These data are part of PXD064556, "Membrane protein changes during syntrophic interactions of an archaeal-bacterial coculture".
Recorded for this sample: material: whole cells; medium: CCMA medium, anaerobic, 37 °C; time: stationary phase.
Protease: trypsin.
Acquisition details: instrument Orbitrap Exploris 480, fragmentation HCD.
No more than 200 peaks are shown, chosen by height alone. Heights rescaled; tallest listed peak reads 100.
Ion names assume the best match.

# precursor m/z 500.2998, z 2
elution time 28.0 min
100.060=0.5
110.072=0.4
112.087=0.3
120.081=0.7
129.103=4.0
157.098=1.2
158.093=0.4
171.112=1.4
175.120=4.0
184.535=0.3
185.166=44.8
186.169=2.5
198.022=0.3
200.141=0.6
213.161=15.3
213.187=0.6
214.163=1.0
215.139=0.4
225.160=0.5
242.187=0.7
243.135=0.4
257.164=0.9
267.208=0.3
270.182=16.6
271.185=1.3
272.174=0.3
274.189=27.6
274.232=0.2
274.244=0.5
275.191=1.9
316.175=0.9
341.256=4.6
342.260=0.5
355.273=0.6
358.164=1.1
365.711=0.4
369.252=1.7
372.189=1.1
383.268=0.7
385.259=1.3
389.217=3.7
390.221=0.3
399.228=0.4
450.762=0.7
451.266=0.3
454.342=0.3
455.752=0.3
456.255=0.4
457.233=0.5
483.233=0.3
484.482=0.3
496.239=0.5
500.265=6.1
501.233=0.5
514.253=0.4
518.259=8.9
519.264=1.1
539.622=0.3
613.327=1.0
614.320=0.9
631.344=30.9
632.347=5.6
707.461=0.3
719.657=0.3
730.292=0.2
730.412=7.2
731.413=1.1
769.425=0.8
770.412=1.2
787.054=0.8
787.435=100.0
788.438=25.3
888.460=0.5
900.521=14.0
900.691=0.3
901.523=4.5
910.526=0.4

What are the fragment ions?
imm(R-NH3)	112.09
internal GV-CO	129.10
internal GV	157.10
y1-NH3+	158.09
internal LG	171.11
y1+	175.12
a2+	185.17
a2+ isotope	186.17
b2+	213.16
b2+ isotope	214.16
internal LE-CO	215.14
a3+	242.19
internal LE	243.14
y2-NH3+	257.16
b3+	270.18
b3+ isotope	271.19
y2+	274.19
y2+ isotope	275.19
y5++	316.18
a4+	341.26
a4+ isotope	342.26
internal LED	358.16
y6++	365.71
b4+	369.25
y3-NH3+	372.19
internal LGVL	383.27
y3+	389.22
y3+ isotope	390.22
internal GVLE	399.23
y8++	450.76
y8++ isotope	451.27
internal VLED	457.23
y4+	518.26
y4+ isotope	519.26
y5-NH3+	614.32
y5+	631.34
y5+ isotope	632.35
y6+	730.41
y6+ isotope	731.41
y7-H2O+	769.43
y7-NH3+	770.41
y7+	787.44
y7+ isotope	788.44
y8+	900.52
y8+ isotope	901.52

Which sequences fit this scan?
VLGVLEDVR (confidence 99%)

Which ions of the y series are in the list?
y1, y2, y3, y4, y5, y6, y7 and y8.

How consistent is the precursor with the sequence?
We calculate m/z 500.2953, so the error is +9.0 ppm.

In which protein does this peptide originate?
Chaperone protein ClpB (clpB, Q72AW6, Nitratidesulfovibrio vulgaris), residues 141 to 149.